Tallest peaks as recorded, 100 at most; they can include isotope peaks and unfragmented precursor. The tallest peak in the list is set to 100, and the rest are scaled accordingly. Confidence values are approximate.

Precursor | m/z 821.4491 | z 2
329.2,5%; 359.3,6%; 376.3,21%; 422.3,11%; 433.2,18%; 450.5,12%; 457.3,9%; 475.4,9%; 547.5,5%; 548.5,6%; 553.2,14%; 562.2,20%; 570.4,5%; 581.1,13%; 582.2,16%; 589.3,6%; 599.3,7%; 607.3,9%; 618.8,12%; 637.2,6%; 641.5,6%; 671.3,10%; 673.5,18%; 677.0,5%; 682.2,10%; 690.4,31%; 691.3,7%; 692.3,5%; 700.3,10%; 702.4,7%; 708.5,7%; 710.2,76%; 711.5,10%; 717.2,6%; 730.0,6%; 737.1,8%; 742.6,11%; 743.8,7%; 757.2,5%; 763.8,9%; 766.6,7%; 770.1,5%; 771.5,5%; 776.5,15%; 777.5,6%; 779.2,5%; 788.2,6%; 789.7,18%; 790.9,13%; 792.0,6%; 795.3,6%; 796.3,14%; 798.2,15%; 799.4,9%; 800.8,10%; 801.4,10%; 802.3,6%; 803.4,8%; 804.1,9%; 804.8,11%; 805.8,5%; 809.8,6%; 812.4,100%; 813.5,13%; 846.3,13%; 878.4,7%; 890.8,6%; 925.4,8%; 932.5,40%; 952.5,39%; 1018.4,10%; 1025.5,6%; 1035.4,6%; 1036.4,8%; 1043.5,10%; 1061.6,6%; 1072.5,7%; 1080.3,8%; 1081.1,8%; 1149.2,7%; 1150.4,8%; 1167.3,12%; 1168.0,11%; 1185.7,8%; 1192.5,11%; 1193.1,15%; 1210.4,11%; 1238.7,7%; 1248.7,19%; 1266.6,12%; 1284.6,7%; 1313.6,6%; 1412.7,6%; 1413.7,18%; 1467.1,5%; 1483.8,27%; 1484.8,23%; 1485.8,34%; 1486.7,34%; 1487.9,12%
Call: (+229.16)-GYMEIEQSVK(+229.16), probability 99%
Molecular formula: C67[13C]8H122N14[15N]2O22S | Explained intensity: 41% | Bond coverage: 7 of 9 | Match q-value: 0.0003 | Taxon: Homo sapiens | Precursor neutral mass: 1640.884 Da
Explained peaks: 359.3 y1-NH3, 376.3 y1, 422.3 a2, 457.3 y2-H2O, 475.4 y2, 553.2 a3, 562.2 y3, 581.1 b3, 682.2 a4, 690.4 y4, 691.3 y4 iso1, 710.2 b4, 801.4 y5-H2O, 812.4 p-H2O++, 932.5 y6, 952.5 b6, 1043.5 y7-H2O, 1061.6 y7, 1080.3 b7, 1150.4 b8-NH3, 1167.3 b8, 1192.5 y8, 1238.7 a9, 1248.7 b9-H2O, 1266.6 b9

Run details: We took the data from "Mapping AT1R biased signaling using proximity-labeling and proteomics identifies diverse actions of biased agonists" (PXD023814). Taxon: Homo sapiens. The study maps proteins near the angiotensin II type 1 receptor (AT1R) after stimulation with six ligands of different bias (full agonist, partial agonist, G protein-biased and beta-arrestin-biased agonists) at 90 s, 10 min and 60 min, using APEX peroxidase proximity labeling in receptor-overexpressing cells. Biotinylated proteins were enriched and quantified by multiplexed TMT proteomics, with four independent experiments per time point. The sample: material: cells (streptavidin-enriched proximity-labeled proteins); genotype: doxycycline-inducible AT1R-APEX overexpression; extract: biotin-streptavidin enrichment; method: TMT multiplexed labeling, Orbitrap. Protease used: trypsin. Fragment ions were generated by CID. Low-resolution MS/MS; allow 0.5 m/z on fragment masses.